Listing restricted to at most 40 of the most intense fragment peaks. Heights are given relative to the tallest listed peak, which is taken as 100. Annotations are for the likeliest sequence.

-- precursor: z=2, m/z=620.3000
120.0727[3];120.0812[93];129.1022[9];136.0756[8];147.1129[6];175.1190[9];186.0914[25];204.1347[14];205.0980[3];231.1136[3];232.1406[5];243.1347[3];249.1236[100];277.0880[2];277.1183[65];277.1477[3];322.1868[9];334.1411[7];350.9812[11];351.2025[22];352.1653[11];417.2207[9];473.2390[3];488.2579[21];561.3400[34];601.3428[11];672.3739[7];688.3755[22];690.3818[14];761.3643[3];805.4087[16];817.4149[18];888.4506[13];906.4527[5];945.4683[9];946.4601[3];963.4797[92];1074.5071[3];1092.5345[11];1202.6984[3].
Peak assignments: 120.0812 [imm. F]; 129.1022 [y1-H2O]; 147.1129 [y1]; 204.1347 [y2]; 205.0980 [FG internal]; 249.1236 [a2]; 277.1183 [b2]; 334.1411 [b3]; 351.2025 [y3]; 473.2390 [y9-H2O^2+]; 561.3400 [y5]; 672.3739 [y6-H2O]; 690.3818 [y6]; 805.4087 [y7]; 888.4506 [y8-H2O]; 906.4527 [y8]; 945.4683 [y9-H2O]; 946.4601 [y9-NH3]; 963.4797 [y9]; 1074.5071 [y10-H2O]
Suggested sequence: FEGTDEPIFGK
Reliability: firm, 99%
Modifications: none | Precursor mass error: +2.8 ppm | Share of listed intensity explained: 73% | Organism: Homo sapiens | Order not fixed by the main ion series: F1-E2, P7-I8

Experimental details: Source species: Homo sapiens. The peptide ions were fragmented by HCD.